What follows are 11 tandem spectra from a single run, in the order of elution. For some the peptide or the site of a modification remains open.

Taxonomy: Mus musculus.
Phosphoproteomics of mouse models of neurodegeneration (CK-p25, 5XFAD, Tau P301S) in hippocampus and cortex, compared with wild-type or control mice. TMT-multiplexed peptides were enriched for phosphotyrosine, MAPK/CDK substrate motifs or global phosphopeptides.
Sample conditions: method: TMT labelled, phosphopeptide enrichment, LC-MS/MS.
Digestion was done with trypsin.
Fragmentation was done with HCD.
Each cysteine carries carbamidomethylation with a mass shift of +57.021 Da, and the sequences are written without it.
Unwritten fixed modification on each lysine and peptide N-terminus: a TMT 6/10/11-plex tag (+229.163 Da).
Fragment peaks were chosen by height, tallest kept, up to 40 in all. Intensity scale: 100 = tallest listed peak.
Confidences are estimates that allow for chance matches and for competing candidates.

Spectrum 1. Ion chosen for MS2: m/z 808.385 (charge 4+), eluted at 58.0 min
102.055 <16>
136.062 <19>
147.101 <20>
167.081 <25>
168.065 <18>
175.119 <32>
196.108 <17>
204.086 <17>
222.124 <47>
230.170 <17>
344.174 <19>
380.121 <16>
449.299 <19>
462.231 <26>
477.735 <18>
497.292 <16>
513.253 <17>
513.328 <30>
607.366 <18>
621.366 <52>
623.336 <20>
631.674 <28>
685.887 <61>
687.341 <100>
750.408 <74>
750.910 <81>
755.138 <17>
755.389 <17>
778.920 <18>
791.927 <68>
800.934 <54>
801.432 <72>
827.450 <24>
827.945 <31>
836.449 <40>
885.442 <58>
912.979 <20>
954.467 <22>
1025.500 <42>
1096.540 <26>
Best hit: AKPAAQSEEETATS[Phospho]PAAS[Phospho]PTPQSAER
Confidence in the match: 0.85
Competing matches: AKPAAQSEEETAT[Phospho]SPAAS[Phospho]PTPQSAER (0.10)
The peaks do not settle the modification site.
What each peak is (top candidate):
102.055 <16> <immonium E>
136.062 <19> <?>
147.101 <20> <?>
167.081 <25> <?>
168.065 <18> <?>
175.119 <32> <y1>
196.108 <17> <?>
204.086 <17> <?>
222.124 <47> <?>
230.170 <17> <whole tag>
344.174 <19> <y6++>
380.121 <16> <?>
449.299 <19> <b5++>
462.231 <26> <y4>
477.735 <18> <y9-H3PO4++>
497.292 <16> <?>
513.253 <17> <y10-H3PO4++>
513.328 <30> <b6++>
607.366 <18> <?>
621.366 <52> <b8++>
623.336 <20> <?>
631.674 <28> <?>
685.887 <61> <b9++>
687.341 <100> <y6>
750.408 <74> <b10++>
750.910 <81> <b10++ 13C>
755.138 <17> <?>
755.389 <17> <?>
778.920 <18> <?>
791.927 <68> <b11-H2O++>
800.934 <54> <b11++>
801.432 <72> <b11++ 13C>
827.450 <24> <b12-H2O++>
827.945 <31> <b12-NH3++>
836.449 <40> <b12++>
885.442 <58> <y8>
912.979 <20> <?>
954.467 <22> <y9-H3PO4>
1025.500 <42> <y10-H3PO4>
1096.540 <26> <y11-H3PO4>

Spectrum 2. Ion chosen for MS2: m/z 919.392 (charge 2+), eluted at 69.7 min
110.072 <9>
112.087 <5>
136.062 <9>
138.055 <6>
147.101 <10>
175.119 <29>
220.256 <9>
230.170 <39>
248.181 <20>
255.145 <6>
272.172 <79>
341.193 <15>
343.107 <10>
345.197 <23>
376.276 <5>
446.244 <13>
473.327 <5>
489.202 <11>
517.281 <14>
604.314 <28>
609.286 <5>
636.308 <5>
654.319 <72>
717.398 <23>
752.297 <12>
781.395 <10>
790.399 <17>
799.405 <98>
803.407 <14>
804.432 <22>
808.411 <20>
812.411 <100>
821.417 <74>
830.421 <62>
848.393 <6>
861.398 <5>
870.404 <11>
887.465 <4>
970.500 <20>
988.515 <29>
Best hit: DTASLSTT[Phospho]PSES[Phospho]PR
Confidence in the match: 0.85
Competing matches: DTASLST[Phospho]TPSES[Phospho]PR (0.10)
The peaks do not settle the modification site.
What each peak is (top candidate):
110.072 <9> <?>
112.087 <5> <immonium R-NH3>
136.062 <9> <?>
138.055 <6> <?>
147.101 <10> <?>
175.119 <29> <y1>
220.256 <9> <?>
230.170 <39> <whole tag>
248.181 <20> <?>
255.145 <6> <y2-NH3>
272.172 <79> <y2>
341.193 <15> <y3-H3PO4>
343.107 <10> <?>
345.197 <23> <b1>
376.276 <5> <?>
446.244 <13> <b2>
473.327 <5> <?>
489.202 <11> <?>
517.281 <14> <b3>
604.314 <28> <b4>
609.286 <5> <?>
636.308 <5> <?>
654.319 <72> <y6-H3PO4>
717.398 <23> <b5>
752.297 <12> <y6>
781.395 <10> <?>
790.399 <17> <?>
799.405 <98> <?>
803.407 <14> <?>
804.432 <22> <b6>
808.411 <20> <?>
812.411 <100> <?>
821.417 <74> <?>
830.421 <62> <?>
848.393 <6> <?>
861.398 <5> <?>
870.404 <11> <precursor-H3PO4++>
887.465 <4> <b7-H2O>
970.500 <20> <?>
988.515 <29> <b8-H3PO4>

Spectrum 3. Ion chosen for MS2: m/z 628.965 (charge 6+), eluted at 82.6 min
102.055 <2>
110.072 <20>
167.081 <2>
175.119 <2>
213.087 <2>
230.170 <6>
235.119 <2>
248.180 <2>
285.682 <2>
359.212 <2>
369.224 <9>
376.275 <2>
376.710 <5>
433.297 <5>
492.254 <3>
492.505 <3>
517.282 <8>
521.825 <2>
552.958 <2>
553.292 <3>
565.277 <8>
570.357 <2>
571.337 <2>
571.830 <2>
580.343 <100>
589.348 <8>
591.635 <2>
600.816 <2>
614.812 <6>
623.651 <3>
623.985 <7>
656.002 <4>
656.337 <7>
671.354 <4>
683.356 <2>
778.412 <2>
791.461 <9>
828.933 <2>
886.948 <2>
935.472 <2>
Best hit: TGEPS[Phospho]PPHDVLHEPPDTVS[Phospho]DDDKDHGK
Confidence in the match: 0.75
Competing matches: TGEPS[Phospho]PPHDVLHEPPDT[Phospho]VSDDDKDHGK (0.10)
The peaks do not settle the modification site.
What each peak is (top candidate):
102.055 <2> <immonium E>
110.072 <20> <immonium H>
167.081 <2> <?>
175.119 <2> <?>
213.087 <2> <?>
230.170 <6> <whole tag>
235.119 <2> <?>
248.180 <2> <?>
285.682 <2> <y3++>
359.212 <2> <?>
369.224 <9> <?>
376.275 <2> <y1>
376.710 <5> <?>
433.297 <5> <y2>
492.254 <3> <?>
492.505 <3> <?>
517.282 <8> <b3>
521.825 <2> <y5++>
552.958 <2> <?>
553.292 <3> <?>
565.277 <8> <b9-H3PO4++>
570.357 <2> <y3>
571.337 <2> <?>
571.830 <2> <?>
580.343 <100> <?>
589.348 <8> <?>
591.635 <2> <?>
600.816 <2> <?>
614.812 <6> <b10-H3PO4++>
623.651 <3> <?>
623.985 <7> <?>
656.002 <4> <?>
656.337 <7> <?>
671.354 <4> <b11-H3PO4++>
683.356 <2> <b5-H3PO4>
778.412 <2> <y10-H3PO4++>
791.461 <9> <?>
828.933 <2> <y11-H3PO4++>
886.948 <2> <?>
935.472 <2> <?>

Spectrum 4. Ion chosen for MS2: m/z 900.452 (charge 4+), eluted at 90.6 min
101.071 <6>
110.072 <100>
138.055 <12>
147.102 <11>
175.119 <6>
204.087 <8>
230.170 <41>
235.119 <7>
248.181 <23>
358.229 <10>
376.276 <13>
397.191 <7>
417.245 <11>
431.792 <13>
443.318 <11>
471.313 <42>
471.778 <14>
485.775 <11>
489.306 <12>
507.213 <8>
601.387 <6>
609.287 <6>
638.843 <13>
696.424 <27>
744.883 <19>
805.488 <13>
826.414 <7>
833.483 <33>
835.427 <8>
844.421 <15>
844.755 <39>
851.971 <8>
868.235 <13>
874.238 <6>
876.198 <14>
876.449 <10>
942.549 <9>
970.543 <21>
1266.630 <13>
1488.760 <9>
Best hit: AGIPQHHPPMAQNLQYPDDS[Phospho]DDEKK
Confidence in the match: 0.90
Competing matches: nothing close
What each peak is:
101.071 <6> <immonium Q>
110.072 <100> <immonium H>
138.055 <12> <?>
147.102 <11> <?>
175.119 <6> <?>
204.087 <8> <?>
230.170 <41> <whole tag>
235.119 <7> <int. HP>
248.181 <23> <?>
358.229 <10> <b2>
376.276 <13> <y1>
397.191 <7> <int. PPMA>
417.245 <11> <b6++>
431.792 <13> <y3++>
443.318 <11> <a3>
471.313 <42> <b3>
471.778 <14> <?>
485.775 <11> <b7++>
489.306 <12> <y4++>
507.213 <8> <?>
601.387 <6> <?>
609.287 <6> <?>
638.843 <13> <y7-H3PO4++>
696.424 <27> <b5>
744.883 <19> <y9-H3PO4++>
805.488 <13> <a6>
826.414 <7> <y10-H3PO4++>
833.483 <33> <b6>
835.427 <8> <?>
844.421 <15> <?>
844.755 <39> <?>
851.971 <8> <?>
868.235 <13> <?>
874.238 <6> <?>
876.198 <14> <?>
876.449 <10> <?>
942.549 <9> <a7>
970.543 <21> <b7>
1266.630 <13> <?>
1488.760 <9> <y9-H3PO4>

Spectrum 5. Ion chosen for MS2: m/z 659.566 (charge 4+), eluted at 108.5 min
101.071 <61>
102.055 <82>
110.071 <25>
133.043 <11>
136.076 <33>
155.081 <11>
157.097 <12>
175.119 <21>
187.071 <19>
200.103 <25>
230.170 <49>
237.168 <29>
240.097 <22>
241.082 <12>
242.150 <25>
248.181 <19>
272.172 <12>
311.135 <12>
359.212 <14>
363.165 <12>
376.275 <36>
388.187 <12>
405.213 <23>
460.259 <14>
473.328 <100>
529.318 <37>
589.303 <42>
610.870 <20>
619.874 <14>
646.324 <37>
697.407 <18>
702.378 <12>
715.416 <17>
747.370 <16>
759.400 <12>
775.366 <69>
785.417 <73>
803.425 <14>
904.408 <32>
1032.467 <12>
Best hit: ETEGEEQAQYLQVTS[Phospho]CPK
Confidence in the match: 0.90
Competing matches: ETEGEEQAQYLQVT[Phospho]SCPK (0.10)
The peaks do not settle the modification site.
What each peak is (top candidate):
101.071 <61> <immonium Q>
102.055 <82> <immonium E>
110.071 <25> <?>
133.043 <11> <immonium C(cam)>
136.076 <33> <immonium Y>
155.081 <11> <?>
157.097 <12> <?>
175.119 <21> <?>
187.071 <19> <?>
200.103 <25> <?>
230.170 <49> <whole tag>
237.168 <29> <y2++>
240.097 <22> <?>
241.082 <12> <?>
242.150 <25> <?>
248.181 <19> <?>
272.172 <12> <?>
311.135 <12> <?>
359.212 <14> <b1>
363.165 <12> <int. AQY>
376.275 <36> <y1>
388.187 <12> <?>
405.213 <23> <int. QYL>
460.259 <14> <b2>
473.328 <100> <y2>
529.318 <37> <?>
589.303 <42> <b3>
610.870 <20> <?>
619.874 <14> <?>
646.324 <37> <b4>
697.407 <18> <?>
702.378 <12> <y4-H3PO4>
715.416 <17> <?>
747.370 <16> <a5>
759.400 <12> <?>
775.366 <69> <b5>
785.417 <73> <?>
803.425 <14> <y5-H3PO4>
904.408 <32> <b6>
1032.467 <12> <b7>

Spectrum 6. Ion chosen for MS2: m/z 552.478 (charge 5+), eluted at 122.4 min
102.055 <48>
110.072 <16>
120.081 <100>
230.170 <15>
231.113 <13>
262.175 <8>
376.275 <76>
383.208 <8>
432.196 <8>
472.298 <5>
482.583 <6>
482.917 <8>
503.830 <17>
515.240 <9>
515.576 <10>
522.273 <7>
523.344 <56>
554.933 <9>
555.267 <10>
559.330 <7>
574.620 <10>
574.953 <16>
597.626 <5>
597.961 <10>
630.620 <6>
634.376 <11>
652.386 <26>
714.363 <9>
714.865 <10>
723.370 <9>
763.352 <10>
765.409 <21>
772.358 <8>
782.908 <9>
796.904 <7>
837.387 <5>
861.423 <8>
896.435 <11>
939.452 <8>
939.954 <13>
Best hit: ELSHS[Phospho]PPRENSFESSLEFK
Confidence in the match: 0.95
Competing matches: nothing close
What each peak is:
102.055 <48> <immonium E>
110.072 <16> <immonium H>
120.081 <100> <immonium F>
230.170 <15> <whole tag>
231.113 <13> <?>
262.175 <8> <y2++>
376.275 <76> <y1>
383.208 <8> <b5-H3PO4++>
432.196 <8> <b5++>
472.298 <5> <b2>
482.583 <6> <?>
482.917 <8> <?>
503.830 <17> <?>
515.240 <9> <b11+++>
515.576 <10> <b11+++ 13C>
522.273 <7> <?>
523.344 <56> <y2>
554.933 <9> <?>
555.267 <10> <?>
559.330 <7> <b3>
574.620 <10> <?>
574.953 <16> <?>
597.626 <5> <?>
597.961 <10> <?>
630.620 <6> <?>
634.376 <11> <y3-H2O>
652.386 <26> <y3>
714.363 <9> <?>
714.865 <10> <?>
723.370 <9> <b11-H3PO4++>
763.352 <10> <b11-H2O++>
765.409 <21> <b5-H3PO4>
772.358 <8> <b11++>
782.908 <9> <?>
796.904 <7> <b12-H3PO4++>
837.387 <5> <?>
861.423 <8> <b13-H3PO4++>
896.435 <11> <?>
939.452 <8> <?>
939.954 <13> <?>

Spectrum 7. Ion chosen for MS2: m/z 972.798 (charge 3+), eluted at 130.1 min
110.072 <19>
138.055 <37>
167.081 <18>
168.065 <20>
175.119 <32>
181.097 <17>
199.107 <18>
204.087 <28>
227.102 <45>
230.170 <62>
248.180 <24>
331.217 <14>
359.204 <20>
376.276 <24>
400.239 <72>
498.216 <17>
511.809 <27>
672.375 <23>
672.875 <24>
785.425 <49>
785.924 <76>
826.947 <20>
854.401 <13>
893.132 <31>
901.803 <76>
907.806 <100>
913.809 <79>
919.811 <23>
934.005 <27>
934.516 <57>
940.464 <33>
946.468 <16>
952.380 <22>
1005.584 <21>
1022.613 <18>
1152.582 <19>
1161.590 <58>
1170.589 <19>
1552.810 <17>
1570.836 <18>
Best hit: TS[Phospho]PCQS[Phospho]PTVPEYSAPSLPIRPSR
Confidence in the match: 0.90
Competing matches: nothing close
What each peak is:
110.072 <19> <?>
138.055 <37> <?>
167.081 <18> <?>
168.065 <20> <?>
175.119 <32> <y1>
181.097 <17> <?>
199.107 <18> <?>
204.087 <28> <?>
227.102 <45> <?>
230.170 <62> <whole tag>
248.180 <24> <?>
331.217 <14> <b1>
359.204 <20> <y3>
376.276 <24> <?>
400.239 <72> <b2-H3PO4>
498.216 <17> <b2>
511.809 <27> <y9++>
672.375 <23> <y12++>
672.875 <24> <y12++ 13C>
785.425 <49> <y14++>
785.924 <76> <y14++ 13C>
826.947 <20> <?>
854.401 <13> <?>
893.132 <31> <?>
901.803 <76> <?>
907.806 <100> <?>
913.809 <79> <?>
919.811 <23> <?>
934.005 <27> <y17++>
934.516 <57> <?>
940.464 <33> <?>
946.468 <16> <?>
952.380 <22> <b6-H3PO4>
1005.584 <21> <y9-NH3>
1022.613 <18> <y9>
1152.582 <19> <?>
1161.590 <58> <?>
1170.589 <19> <?>
1552.810 <17> <y14-NH3>
1570.836 <18> <?>

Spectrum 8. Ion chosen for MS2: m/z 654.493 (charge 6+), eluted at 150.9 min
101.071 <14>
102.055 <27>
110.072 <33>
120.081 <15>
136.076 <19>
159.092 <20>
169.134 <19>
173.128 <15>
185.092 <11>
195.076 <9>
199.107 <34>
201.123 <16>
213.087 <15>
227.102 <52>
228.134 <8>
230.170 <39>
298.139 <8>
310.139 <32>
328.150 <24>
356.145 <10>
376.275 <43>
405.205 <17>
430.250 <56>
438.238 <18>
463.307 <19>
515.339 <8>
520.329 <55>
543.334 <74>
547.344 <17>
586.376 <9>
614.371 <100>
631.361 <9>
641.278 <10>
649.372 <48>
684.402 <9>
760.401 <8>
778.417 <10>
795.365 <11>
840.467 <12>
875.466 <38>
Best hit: AELAPETTET[Phospho]PVETPETVQATDLSLNPEEGSK
Confidence in the match: 0.30
Competing matches: AELAPET[Phospho]TETPVETPETVQATDLSLNPEEGSK (0.25); AELAPETT[Phospho]ETPVETPETVQATDLSLNPEEGSK (0.15); AELAPETTETPVET[Phospho]PETVQATDLSLNPEEGSK (0.10); other (0.20)
The peaks do not settle the modification site.
What each peak is (top candidate):
101.071 <14> <immonium Q>
102.055 <27> <immonium E>
110.072 <33> <?>
120.081 <15> <?>
136.076 <19> <?>
159.092 <20> <?>
169.134 <19> <?>
173.128 <15> <int. TV-CO>
185.092 <11> <?>
195.076 <9> <?>
199.107 <34> <int. TP>
201.123 <16> <int. TV>
213.087 <15> <?>
227.102 <52> <int. PE>
228.134 <8> <int. VQ>
230.170 <39> <whole tag>
298.139 <8> <int. APE>
310.139 <32> <int. PET-H2O>
328.150 <24> <int. PET>
356.145 <10> <int. PEE>
376.275 <43> <y1>
405.205 <17> <?>
430.250 <56> <b2>
438.238 <18> <y6++>
463.307 <19> <y2>
515.339 <8> <a3>
520.329 <55> <y3>
543.334 <74> <b3>
547.344 <17> <?>
586.376 <9> <a4>
614.371 <100> <b4>
631.361 <9> <y4-H2O>
641.278 <10> <?>
649.372 <48> <y4>
684.402 <9> <?>
760.401 <8> <y5-H2O>
778.417 <10> <y5>
795.365 <11> <?>
840.467 <12> <b6>
875.466 <38> <y6>

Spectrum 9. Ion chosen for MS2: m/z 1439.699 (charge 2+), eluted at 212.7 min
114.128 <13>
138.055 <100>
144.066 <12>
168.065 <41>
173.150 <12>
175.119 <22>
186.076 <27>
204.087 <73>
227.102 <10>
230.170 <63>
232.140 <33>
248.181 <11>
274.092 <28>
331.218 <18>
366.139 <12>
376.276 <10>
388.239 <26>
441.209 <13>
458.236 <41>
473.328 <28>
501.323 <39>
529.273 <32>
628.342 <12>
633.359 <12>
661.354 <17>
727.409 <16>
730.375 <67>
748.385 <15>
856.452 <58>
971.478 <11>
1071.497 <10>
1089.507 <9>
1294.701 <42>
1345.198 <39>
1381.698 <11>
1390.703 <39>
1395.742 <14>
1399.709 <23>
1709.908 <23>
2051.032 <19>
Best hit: TGLCS[Phospho]PEDNSLTPLLDEVVAPEGR
Confidence in the match: 0.90
Competing matches: TGLCSPEDNS[Phospho]LTPLLDEVVAPEGR (0.05)
The peaks do not settle the modification site.
What each peak is (top candidate):
114.128 <13> <?>
138.055 <100> <?>
144.066 <12> <?>
168.065 <41> <?>
173.150 <12> <?>
175.119 <22> <y1>
186.076 <27> <?>
204.087 <73> <?>
227.102 <10> <int. PE>
230.170 <63> <whole tag>
232.140 <33> <y2>
248.181 <11> <?>
274.092 <28> <?>
331.218 <18> <b1>
366.139 <12> <?>
376.276 <10> <?>
388.239 <26> <b2>
441.209 <13> <y4-NH3>
458.236 <41> <y4>
473.328 <28> <a3>
501.323 <39> <b3>
529.273 <32> <y5>
628.342 <12> <y6>
633.359 <12> <a4>
661.354 <17> <b4>
727.409 <16> <y7>
730.375 <67> <b5-H3PO4>
748.385 <15> <?>
856.452 <58> <y8>
971.478 <11> <y9>
1071.497 <10> <b8-H3PO4>
1089.507 <9> <?>
1294.701 <42> <y12>
1345.198 <39> <?>
1381.698 <11> <?>
1390.703 <39> <precursor-H3PO4++>
1395.742 <14> <y13>
1399.709 <23> <?>
1709.908 <23> <y16>
2051.032 <19> <y19>

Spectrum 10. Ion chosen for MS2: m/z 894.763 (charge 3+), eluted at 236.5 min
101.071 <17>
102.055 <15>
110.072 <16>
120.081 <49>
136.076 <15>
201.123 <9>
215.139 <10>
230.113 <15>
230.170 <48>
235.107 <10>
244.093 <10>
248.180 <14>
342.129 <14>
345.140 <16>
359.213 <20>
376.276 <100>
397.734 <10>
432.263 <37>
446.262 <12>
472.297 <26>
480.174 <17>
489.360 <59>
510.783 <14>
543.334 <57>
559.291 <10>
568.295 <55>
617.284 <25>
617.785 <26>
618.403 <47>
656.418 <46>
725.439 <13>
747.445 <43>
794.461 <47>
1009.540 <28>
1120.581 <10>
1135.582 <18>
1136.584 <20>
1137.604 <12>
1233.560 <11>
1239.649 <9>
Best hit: ELALS[Phospho]S[Phospho]PEDLTQDFEELK
Confidence in the match: 0.99
Competing matches: nothing close
What each peak is:
101.071 <17> <immonium Q>
102.055 <15> <immonium E>
110.072 <16> <?>
120.081 <49> <immonium F>
136.076 <15> <?>
201.123 <9> <?>
215.139 <10> <int. LT>
230.113 <15> <int. TQ>
230.170 <48> <whole tag>
235.107 <10> <?>
244.093 <10> <int. QD>
248.180 <14> <?>
342.129 <14> <int. PED>
345.140 <16> <int. TQD>
359.213 <20> <b1>
376.276 <100> <y1>
397.734 <10> <?>
432.263 <37> <?>
446.262 <12> <?>
472.297 <26> <b2>
480.174 <17> <?>
489.360 <59> <y2>
510.783 <14> <?>
543.334 <57> <b3>
559.291 <10> <?>
568.295 <55> <?>
617.284 <25> <?>
617.785 <26> <?>
618.403 <47> <y3>
656.418 <46> <b4>
725.439 <13> <b5-H3PO4>
747.445 <43> <y4>
794.461 <47> <?>
1009.540 <28> <y6>
1120.581 <10> <y7-NH3>
1135.582 <18> <?>
1136.584 <20> <?>
1137.604 <12> <y7>
1233.560 <11> <b9-H3PO4>
1239.649 <9> <?>

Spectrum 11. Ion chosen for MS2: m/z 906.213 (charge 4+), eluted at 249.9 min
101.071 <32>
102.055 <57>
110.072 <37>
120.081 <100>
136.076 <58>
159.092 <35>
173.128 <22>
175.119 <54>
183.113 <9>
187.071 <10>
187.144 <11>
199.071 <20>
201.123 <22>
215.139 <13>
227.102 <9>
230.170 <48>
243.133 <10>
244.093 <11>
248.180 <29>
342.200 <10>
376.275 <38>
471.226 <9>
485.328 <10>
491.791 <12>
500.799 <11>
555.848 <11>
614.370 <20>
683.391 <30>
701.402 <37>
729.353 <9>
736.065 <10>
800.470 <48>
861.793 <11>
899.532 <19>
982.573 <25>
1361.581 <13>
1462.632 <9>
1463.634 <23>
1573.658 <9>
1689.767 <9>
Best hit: GVVESVVTIEDDFITVVQTTTDEGESGSHSVR
Confidence in the match: 0.90
Competing matches: nothing close
What each peak is:
101.071 <32> <immonium Q>
102.055 <57> <immonium E>
110.072 <37> <immonium H>
120.081 <100> <immonium F>
136.076 <58> <?>
159.092 <35> <?>
173.128 <22> <int. VT-CO>
175.119 <54> <y1>
183.113 <9> <int. VT-H2O>
187.071 <10> <int. EG>
187.144 <11> <int. TI-CO>
199.071 <20> <?>
201.123 <22> <int. VT>
215.139 <13> <int. TI>
227.102 <9> <?>
230.170 <48> <whole tag>
243.133 <10> <int. IE>
244.093 <11> <?>
248.180 <29> <?>
342.200 <10> <?>
376.275 <38> <?>
471.226 <9> <?>
485.328 <10> <b3>
491.791 <12> <?>
500.799 <11> <?>
555.848 <11> <?>
614.370 <20> <b4>
683.391 <30> <b5-H2O>
701.402 <37> <b5>
729.353 <9> <?>
736.065 <10> <?>
800.470 <48> <b6>
861.793 <11> <?>
899.532 <19> <b7>
982.573 <25> <b8-H2O>
1361.581 <13> <y13>
1462.632 <9> <y14>
1463.634 <23> <?>
1573.658 <9> <y15-NH3>
1689.767 <9> <y16>